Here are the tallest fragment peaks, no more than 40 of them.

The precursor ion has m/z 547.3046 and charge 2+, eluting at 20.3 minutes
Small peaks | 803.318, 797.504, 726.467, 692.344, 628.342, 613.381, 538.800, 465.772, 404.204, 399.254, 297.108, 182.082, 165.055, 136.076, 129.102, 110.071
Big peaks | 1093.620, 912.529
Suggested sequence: KARKEIADY 0.99
Monoisotopic mass: 1092.5928 Da
Share of listed intensity explained: 22%
Bond coverage: 4 of 8
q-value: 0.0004
Protein: IST1 homolog (IST1, P53990)
Residues: 35-43
Peak identities: y1 at 182.08, y2 at 297.11, b5 at 613.38, b6 at 726.47, b7 at 797.50, b7²⁺ at 399.25, b8 at 912.53, Y immonium at 136.08

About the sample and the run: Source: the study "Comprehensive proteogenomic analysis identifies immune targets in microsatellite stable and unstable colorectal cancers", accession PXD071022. The analysed material came from Homo sapiens. Sample conditions: material: primary tumor tissue (colon); clinical group: colorectal adenocarcinoma; extract: HLA class I peptides (W6/32 immunoprecipitation). Keep in mind that nobody digested this sample with a protease before measuring it. Which instrument? Orbitrap Ascend.